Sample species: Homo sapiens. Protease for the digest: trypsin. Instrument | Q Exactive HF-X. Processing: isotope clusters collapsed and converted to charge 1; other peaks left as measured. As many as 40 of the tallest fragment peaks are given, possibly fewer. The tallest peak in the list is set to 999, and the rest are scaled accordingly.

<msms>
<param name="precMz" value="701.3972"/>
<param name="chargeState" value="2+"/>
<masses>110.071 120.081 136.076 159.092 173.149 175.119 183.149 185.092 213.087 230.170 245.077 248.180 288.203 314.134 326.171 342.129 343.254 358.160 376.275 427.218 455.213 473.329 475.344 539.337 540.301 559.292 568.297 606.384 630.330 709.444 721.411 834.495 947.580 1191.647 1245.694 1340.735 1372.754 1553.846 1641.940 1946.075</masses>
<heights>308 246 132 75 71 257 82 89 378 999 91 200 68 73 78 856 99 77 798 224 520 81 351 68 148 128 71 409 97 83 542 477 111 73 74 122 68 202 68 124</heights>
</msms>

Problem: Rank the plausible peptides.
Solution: IPDEIIDMVK[+229.1629]
Match probability: 0.99

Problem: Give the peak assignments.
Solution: a2 = 183.15, whole tag = 230.17, b3 = 326.17, int PDE = 342.13, int DEI = 358.16, y1 = 376.28, a4 = 427.22, b4 = 455.21, y2 = 475.34, a5 = 540.30, b5 = 568.30, y3 = 606.38, y4 = 721.41, y5 = 834.50, y6 = 947.58, y8 = 1191.65

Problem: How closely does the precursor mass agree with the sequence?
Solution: The theoretical m/z is 701.3967, which gives an error of +0.8 ppm.

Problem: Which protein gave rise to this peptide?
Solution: U6 snRNA-associated Sm-like protein LSm4 (LSM4, Q9Y4Z0), residues 71 to 80.